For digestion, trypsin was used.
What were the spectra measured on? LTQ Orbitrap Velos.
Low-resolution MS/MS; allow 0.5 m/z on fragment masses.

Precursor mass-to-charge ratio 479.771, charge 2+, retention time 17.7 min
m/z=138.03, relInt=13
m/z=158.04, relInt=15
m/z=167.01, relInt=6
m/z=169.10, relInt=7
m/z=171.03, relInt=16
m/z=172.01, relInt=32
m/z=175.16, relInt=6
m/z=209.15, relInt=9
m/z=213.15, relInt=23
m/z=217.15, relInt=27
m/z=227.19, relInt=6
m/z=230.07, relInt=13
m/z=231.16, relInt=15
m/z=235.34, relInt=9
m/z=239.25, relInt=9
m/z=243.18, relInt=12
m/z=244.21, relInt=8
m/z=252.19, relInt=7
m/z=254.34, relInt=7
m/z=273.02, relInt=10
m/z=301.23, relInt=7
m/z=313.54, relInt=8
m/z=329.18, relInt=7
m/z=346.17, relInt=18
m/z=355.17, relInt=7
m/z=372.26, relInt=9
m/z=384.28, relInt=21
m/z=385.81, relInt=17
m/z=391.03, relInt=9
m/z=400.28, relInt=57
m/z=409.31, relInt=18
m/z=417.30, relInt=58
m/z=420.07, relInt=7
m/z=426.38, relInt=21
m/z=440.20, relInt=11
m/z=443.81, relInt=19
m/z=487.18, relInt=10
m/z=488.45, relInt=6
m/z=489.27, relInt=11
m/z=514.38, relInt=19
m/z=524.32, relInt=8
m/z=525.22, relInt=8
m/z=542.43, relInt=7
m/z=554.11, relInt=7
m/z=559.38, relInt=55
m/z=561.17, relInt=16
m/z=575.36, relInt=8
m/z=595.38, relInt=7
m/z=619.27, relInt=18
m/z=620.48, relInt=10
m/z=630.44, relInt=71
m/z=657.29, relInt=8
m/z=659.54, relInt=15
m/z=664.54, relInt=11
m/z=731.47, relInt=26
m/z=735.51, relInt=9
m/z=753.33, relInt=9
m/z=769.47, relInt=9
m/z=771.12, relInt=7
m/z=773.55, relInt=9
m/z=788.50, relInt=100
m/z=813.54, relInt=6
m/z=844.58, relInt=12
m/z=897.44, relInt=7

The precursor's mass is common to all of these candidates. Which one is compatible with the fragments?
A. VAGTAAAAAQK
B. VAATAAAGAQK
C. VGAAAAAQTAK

Choice A, VAGTAAAAAQK.

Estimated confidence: almost certain
Marked peaks: [(788.50, "y9"), (630.44, "y7"), (417.30, "y4"), (400.28, "b5"), (559.38, "y6"), (731.47, "y8"), (514.38, "a7"), (346.17, "y3"), (171.03, "b2"), (372.26, "a5"), (524.32, "b7-H2O"), (301.23, "a4"), (595.38, "b8-H2O"), (488.45, "y5")]